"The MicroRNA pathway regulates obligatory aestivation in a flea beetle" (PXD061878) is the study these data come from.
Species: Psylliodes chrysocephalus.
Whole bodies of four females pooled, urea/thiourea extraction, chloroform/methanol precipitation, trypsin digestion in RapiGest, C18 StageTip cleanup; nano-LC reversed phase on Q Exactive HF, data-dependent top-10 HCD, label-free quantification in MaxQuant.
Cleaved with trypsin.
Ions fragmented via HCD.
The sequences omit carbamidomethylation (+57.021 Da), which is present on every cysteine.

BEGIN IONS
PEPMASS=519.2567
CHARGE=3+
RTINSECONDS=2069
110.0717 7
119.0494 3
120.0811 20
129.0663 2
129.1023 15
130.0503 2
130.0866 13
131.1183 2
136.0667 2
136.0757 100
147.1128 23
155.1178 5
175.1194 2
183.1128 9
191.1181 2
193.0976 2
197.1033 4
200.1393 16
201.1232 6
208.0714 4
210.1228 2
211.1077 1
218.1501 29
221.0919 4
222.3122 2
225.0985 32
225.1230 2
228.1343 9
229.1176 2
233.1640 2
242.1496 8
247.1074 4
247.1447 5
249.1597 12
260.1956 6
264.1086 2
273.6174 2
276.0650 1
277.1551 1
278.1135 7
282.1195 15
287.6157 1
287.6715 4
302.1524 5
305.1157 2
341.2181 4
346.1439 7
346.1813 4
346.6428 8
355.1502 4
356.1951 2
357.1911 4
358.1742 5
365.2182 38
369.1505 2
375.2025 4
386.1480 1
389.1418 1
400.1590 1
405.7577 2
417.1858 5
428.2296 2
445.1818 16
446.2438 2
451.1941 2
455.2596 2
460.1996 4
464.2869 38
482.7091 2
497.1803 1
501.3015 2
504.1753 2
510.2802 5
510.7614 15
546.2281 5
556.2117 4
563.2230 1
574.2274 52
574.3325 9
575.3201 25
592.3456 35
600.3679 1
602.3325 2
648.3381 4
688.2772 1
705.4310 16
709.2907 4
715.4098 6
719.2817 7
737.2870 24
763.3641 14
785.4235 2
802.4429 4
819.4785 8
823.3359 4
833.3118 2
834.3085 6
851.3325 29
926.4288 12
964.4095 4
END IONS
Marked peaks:
147.1128,y1
218.1501,y2
365.2182,y3
183.1128,y3++
464.2869,y4
592.3456,y5
705.4310,y6
819.4785,y7
225.0985,b2
282.1195,b3
445.1818,b4
574.2274,b5
287.6157,b5++
737.2870,b6
369.1505,b6++
851.3325,b7
964.4095,b8
482.7091,b8++
129.1023,y1-H2O
130.0866,y1-NH3
200.1393,y2-H2O
201.1232,y2-NH3
575.3201,y5-NH3
802.4429,y7-NH3
264.1086,b3-H2O
556.2117,b5-H2O
719.2817,b6-H2O
834.3085,b7-NH3
197.1033,a2
417.1858,a4
546.2281,a5
709.2907,a6
823.3359,a7
193.0976,internal-GY-CO
221.0919,internal-GY
228.1343,internal-NI
242.1496,internal-IQ
247.1447,internal-VF
278.1135,internal-YN
341.2181,internal-IQV
356.1951,internal-NIQ
375.2025,internal-QVF
455.2596,internal-NIQV
110.0717,immonium H
120.0811,immonium F
136.0757,immonium Y
Rank 1: SHGYEYNIQVFAK
How sure: 99%
Lower-ranked matches: none close
Modified residues: none; Theoretical neutral mass: 1554.7467 Da; Precursor error: +1.0 ppm; Backbone bonds with an ion: 11 of 12; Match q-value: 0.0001; Neutral mass: 1554.748 Da